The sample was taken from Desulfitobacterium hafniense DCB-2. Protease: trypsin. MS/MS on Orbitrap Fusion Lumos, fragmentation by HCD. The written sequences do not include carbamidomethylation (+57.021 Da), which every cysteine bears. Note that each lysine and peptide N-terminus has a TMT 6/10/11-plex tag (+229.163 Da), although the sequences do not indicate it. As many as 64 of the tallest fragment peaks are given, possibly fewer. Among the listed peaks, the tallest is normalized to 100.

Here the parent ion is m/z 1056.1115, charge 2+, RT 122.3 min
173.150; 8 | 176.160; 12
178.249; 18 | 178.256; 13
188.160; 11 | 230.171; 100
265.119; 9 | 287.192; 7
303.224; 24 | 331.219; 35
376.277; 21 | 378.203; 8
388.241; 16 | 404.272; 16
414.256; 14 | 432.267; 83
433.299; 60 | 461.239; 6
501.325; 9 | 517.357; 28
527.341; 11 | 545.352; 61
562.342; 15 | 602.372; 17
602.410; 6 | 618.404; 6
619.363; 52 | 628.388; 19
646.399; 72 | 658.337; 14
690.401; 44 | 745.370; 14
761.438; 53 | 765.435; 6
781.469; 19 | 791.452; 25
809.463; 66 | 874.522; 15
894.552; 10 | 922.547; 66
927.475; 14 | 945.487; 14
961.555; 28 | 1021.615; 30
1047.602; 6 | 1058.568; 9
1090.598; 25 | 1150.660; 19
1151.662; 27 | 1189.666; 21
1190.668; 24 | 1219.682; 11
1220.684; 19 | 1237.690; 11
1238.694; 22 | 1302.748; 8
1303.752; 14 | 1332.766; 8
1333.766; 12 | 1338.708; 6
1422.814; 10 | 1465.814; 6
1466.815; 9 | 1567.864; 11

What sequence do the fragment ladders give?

The precursor ion (m/z 1056.1115, charge 2+) has a neutral mass of 2110.208 Da.

y ladder, read from the C-terminal end, beginning with water plus a proton (19.018):
y1 376.277: +357.259 = K(+229.16)
y2 433.299: +57.022 = G
y3 562.342: +129.043 = E
y4 619.363: +57.021 = G
y5 690.401: +71.038 = A
y6 761.438: +71.037 = A
y7 874.522: +113.084 = L/I
y8 961.555: +87.033 = S
y9 1090.598: +129.043 = E
y10 1189.666: +99.068 = V
y11 1302.748: +113.082 = L/I
y12 1465.814: +163.066 = Y
Subtract the last y ion from the whole peptide (MH+): 645.40 = residues not identified by this step

The b ions, taken from the N-terminus, build up from a proton (1.007):
b1 331.219: +330.212 = T with the terminal +229.16
b2 432.267: +101.048 = T
b3 545.352: +113.085 = L/I
b4 646.399: +101.047 = T
b5 809.463: +163.064 = Y
b6 922.547: +113.084 = L/I
b7 1021.615: +99.068 = V
b8 1150.660: +129.045 = E
b9 1237.690: +87.030 = S

Calculated mass 2110.193 Da; matched peptide TTITYLVESIAAGEGK. The steps do not tell L from I, so the letters chosen there are not shown by the ladders.

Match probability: 99%
What each peak is:
- whole tag, 230.171
- b2, 432.267
- b4, 646.399
- b5, 809.463
- b6, 922.547
- b3, 545.352
- y2, 433.299
- y6, 761.438
- y4, 619.363
- y5, 690.401
- b1, 331.219
- b7, 1021.615
- y8, 961.555
- a3, 517.357
- b5-H2O, 791.452
- y9, 1090.598
- a1, 303.224
- y10 13C, 1190.668
- y10, 1189.666
- y1, 376.277
- b4-H2O, 628.388
- a5, 781.469
- b8, 1150.660
- a2, 404.272
- y7, 874.522
- y3, 562.342
- b2-H2O, 414.256
- b10-H2O 13C, 1333.766
- b3-H2O, 527.341
- b9-H2O, 1219.682
- b9, 1237.690
- a6, 894.552
- internal TY, 265.119
- y12 13C, 1466.815
- y11, 1302.748
- internal ITY, 378.203
- b10-H2O, 1332.766
- a4, 618.404
- y12, 1465.814
- prec-NH3^2+, 1047.602